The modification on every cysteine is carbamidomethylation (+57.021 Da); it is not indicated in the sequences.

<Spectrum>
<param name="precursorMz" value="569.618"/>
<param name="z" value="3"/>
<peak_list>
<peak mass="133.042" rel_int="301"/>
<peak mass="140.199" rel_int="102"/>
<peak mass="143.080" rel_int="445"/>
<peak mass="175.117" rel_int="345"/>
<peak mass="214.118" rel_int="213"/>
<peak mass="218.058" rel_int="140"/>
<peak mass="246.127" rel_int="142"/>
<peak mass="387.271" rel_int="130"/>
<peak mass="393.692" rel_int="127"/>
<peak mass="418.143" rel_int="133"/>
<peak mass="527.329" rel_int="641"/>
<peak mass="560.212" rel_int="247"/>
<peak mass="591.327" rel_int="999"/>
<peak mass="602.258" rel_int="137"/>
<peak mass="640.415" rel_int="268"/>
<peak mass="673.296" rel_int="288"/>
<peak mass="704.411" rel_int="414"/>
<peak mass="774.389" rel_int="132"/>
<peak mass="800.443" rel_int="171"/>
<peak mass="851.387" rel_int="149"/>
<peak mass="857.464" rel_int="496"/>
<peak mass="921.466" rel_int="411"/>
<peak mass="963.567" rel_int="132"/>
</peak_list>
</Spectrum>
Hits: {"AAAACDLLGCLGM(ox)VIR": "99%"}
Modified residues: oxidation on M13 | Calculated monoisotopic mass: 1705.8314 Da | Matched intensity: 86% | Protein: G-protein coupled receptor 143 (GPR143, P51810) | Residues the ladder does not order: A4-D6, G9-C10, G12-M13, V14-I15
Fragment matches:
Imm-C(cam)	133.04
b2	143.08
y1	175.12
b3	214.12
int. GC	218.06
y3	387.27
int. AACD	418.14
y5-CH4SO	527.33
b6	560.21
y5	591.33
y6-CH4SO	640.42
b7	673.30
y6	704.41
y7-CH4SO	800.44
y8-CH4SO	857.46
y8	921.47

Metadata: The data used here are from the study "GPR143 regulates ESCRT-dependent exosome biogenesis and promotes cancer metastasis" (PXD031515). The sample originates from Homo sapiens. Instrument = Q Exactive.